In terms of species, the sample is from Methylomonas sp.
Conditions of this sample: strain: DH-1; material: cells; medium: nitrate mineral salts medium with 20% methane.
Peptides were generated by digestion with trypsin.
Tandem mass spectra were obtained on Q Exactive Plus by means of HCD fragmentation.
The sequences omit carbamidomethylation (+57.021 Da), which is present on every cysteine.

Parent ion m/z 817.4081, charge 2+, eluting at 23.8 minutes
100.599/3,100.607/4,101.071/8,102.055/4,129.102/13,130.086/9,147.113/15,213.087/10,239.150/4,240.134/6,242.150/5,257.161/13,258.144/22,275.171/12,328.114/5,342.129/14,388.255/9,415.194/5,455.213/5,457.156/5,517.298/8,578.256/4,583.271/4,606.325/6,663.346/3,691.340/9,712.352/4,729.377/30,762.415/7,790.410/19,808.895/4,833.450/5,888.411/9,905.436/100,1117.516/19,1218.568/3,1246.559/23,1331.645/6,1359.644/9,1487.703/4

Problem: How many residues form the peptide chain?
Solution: Residues: 13.

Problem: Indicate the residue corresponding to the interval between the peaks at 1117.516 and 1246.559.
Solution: Gap 129.043: glutamate (E), residue mass 129.043.

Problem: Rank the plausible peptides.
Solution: REEYLVDPDELQK (prob. 0.99)

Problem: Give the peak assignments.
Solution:
101.07,imm. Q
102.06,imm. E
129.10,y1-H2O
130.09,y1-NH3
147.11,y1
213.09,int(DP)
242.15,int(LQ)
257.16,y2-H2O
258.14,y2-NH3
275.17,y2
328.11,int(DPD)
342.13,int(PDE)
388.26,y3
415.19,b3
455.21,int(PDEL)
457.16,int(DPDE)
517.30,y4
578.26,b4
583.27,int(PDELQ)
663.35,a5
691.34,b5
712.35,y6-NH3
729.38,y6
762.42,a6
790.41,b6
808.90,precursor-NH3(2+)
888.41,b7-NH3
905.44,b7
1117.52,b9
1218.57,a10
1246.56,b10
1331.65,y11-NH3
1359.64,b11
1487.70,b12

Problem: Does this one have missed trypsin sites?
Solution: Uncut after R1; total 1.

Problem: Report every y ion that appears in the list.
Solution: y1, y2, y3, y4 and y6.

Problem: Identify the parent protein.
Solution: Transcription termination factor Rho (rho, A0A177MPD9, Methylomonas methanica), residues 367 to 379; number of other genes with the same peptide: 1.

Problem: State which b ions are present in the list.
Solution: b3, b4, b5, b6, b7, b9, b10, b11 and b12.